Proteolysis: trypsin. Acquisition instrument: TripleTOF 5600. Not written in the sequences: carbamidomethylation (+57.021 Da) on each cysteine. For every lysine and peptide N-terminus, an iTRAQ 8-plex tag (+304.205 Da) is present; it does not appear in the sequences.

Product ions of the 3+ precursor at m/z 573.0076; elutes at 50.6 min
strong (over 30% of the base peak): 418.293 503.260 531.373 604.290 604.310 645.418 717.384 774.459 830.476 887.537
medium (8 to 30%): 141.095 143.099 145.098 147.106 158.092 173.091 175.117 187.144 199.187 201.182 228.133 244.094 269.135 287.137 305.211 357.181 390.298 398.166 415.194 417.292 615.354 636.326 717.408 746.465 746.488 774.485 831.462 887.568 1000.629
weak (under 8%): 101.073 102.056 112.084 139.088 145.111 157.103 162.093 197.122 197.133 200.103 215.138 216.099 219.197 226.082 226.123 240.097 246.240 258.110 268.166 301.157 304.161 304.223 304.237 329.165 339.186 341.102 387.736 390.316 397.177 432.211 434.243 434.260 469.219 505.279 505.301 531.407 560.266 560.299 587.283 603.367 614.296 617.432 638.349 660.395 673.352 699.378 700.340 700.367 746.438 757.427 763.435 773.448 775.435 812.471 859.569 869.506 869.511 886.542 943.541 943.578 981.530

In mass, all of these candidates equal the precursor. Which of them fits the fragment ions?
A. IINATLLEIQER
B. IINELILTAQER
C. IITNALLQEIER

Final answer: B, IINELILTAQER.

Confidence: near certain, 99%
Assigned peaks: 418.293 (b1), 717.384 (y6), 774.459 (b4), 604.310 (y5), 645.418 (b3), 830.476 (y7), 531.373 (b2), 503.260 (y4), 887.537 (b5), 175.117 (y1), 305.211 (tag ion), 746.465 (a4), 390.298 (a1), 228.133 (internal-IN), 415.194 (y3-NH3), 173.091 (internal-TA), 287.137 (y2-NH3), 158.092 (y1-NH3), 1000.629 (b6), 187.144 (internal-LT-CO), 943.541 (y8), 304.161 (y2), 617.432 (a3), 587.283 (y5-NH3), 200.103 (internal-AQ), 215.138 (internal-LT), 700.367 (y6-NH3), 699.378 (y6-H2O), 757.427 (b4-NH3), 812.471 (y7-H2O), 432.211 (y3)